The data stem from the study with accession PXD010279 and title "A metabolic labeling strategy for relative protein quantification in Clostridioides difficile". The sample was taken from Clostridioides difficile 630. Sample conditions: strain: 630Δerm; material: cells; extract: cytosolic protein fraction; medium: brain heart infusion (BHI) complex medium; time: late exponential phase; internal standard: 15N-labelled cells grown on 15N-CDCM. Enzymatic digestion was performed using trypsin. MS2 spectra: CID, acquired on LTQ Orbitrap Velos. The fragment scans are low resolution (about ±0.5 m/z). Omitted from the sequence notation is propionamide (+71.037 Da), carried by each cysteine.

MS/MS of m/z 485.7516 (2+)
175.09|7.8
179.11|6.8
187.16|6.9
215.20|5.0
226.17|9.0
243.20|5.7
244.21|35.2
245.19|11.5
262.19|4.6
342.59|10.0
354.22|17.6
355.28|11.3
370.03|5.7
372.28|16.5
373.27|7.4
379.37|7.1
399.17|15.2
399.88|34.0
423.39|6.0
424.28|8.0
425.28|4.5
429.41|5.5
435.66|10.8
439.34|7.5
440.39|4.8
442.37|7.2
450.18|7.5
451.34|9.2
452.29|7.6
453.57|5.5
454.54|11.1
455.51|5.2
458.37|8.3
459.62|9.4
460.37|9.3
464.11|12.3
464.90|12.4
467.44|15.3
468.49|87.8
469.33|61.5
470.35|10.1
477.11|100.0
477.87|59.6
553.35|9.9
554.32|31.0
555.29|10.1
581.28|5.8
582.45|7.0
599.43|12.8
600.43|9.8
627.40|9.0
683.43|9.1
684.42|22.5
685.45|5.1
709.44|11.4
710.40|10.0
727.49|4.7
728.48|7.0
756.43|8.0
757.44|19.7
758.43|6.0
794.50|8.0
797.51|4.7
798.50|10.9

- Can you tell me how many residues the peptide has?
  A total of 8 residues.

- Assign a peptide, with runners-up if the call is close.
  * ENQLNQPK (almost certain)

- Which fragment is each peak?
  226.17 is b2-18 | 244.21 is y2 or b2 | 354.22 is b3-18 | 372.28 is b3 or y3 | 477.11 is prec-18^2+ | 581.28 is b5-18 | 599.43 is y5 | 709.44 is b6-18

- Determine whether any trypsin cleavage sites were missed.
  No missed sites.

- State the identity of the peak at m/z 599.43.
  m/z 599.43 represents y5, namely the last 5 residues (LNQPK), charge 1+.

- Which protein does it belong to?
  3-phosphoshikimate 1-carboxyvinyltransferase (aroA, Q187E3), residues 85 to 92.